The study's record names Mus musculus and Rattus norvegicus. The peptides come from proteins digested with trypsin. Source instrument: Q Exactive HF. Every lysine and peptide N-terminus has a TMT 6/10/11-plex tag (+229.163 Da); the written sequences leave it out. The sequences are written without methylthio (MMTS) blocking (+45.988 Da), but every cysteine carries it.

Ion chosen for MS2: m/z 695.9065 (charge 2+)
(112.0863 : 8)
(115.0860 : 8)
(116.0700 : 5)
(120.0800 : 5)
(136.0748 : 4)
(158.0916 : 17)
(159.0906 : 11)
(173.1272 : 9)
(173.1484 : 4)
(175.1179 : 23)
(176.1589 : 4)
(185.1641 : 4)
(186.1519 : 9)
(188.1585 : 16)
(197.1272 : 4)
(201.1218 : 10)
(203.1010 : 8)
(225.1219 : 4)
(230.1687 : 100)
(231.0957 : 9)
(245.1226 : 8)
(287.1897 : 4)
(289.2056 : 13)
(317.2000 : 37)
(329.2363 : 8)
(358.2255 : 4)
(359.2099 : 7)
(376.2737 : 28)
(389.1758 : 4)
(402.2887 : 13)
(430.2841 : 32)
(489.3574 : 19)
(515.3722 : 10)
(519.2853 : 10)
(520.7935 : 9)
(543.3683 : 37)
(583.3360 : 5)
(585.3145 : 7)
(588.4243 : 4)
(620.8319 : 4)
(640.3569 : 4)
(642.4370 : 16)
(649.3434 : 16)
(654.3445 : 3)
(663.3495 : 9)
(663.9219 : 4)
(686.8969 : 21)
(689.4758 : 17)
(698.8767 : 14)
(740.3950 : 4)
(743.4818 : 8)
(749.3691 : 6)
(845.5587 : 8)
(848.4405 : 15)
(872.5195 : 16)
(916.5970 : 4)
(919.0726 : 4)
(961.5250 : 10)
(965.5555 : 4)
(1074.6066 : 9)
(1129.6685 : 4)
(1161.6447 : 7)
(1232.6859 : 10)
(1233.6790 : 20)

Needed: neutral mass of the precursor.
M = (m/z − 1.00728) × 2 = 1389.798 Da.

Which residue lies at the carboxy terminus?
That is arginine (R).

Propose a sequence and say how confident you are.
SLLVTELGSSR (high)

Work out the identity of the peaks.
ion	m/z
R-NH3 immonium	112.0863
y1-NH3	158.0916
int. VT-CO	173.1272
y1	175.1179
int. VT	201.1218
int. TE-CO	203.1010
intact tag	230.1687
int. TE	231.0957
y2-NH3	245.1226
a1	289.2056
b1	317.2000
y4-NH3	389.1758
a2	402.2887
b2	430.2841
a3	515.3722
y5	519.2853
b3	543.3683
b4	642.4370
parent-H2O++	686.8969
b5	743.4818
y7	749.3691
y8	848.4405
b6	872.5195
y9	961.5250
y10	1074.6066
b9	1129.6685